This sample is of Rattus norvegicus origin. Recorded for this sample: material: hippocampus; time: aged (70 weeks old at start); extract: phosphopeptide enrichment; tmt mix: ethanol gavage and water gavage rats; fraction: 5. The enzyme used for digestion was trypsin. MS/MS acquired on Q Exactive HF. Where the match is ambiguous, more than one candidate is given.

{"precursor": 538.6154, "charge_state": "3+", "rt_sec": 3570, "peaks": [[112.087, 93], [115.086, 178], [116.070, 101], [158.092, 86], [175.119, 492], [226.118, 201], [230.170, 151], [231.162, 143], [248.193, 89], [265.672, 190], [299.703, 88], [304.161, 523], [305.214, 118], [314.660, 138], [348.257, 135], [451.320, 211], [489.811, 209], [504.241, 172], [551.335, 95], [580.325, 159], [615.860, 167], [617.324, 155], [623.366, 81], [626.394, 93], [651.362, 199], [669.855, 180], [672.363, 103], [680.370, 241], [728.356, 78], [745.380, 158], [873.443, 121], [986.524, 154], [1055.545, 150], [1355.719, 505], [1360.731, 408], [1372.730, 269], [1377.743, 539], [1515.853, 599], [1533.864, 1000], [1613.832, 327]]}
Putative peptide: (+304.21)-RS(+79.97)LQQLAEER
Match probability: 99%
Elemental formula: C58[13C]7H114N19[15N]2O24P
Monoisotopic mass: 1612.8259 Da
Explained intensity: 34%
Bonds covered: 8 of 9
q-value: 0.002
Measured neutral mass: 1612.824 Da
Peptide ends: one end was not made by the enzyme
Residues the ladder does not order: A7-E8
Assignments:
112.087	imm R-NH3
158.092	y1-NH3
175.119	y1
231.162	b1++
265.672	b2-H3PO4++
304.161	y2
305.214	cleaved tag
314.660	b2++
504.241	y4
617.324	y5
728.356	y6-NH3
745.380	y6
873.443	y7
986.524	y8
1055.545	y9-H3PO4
1613.832	precursor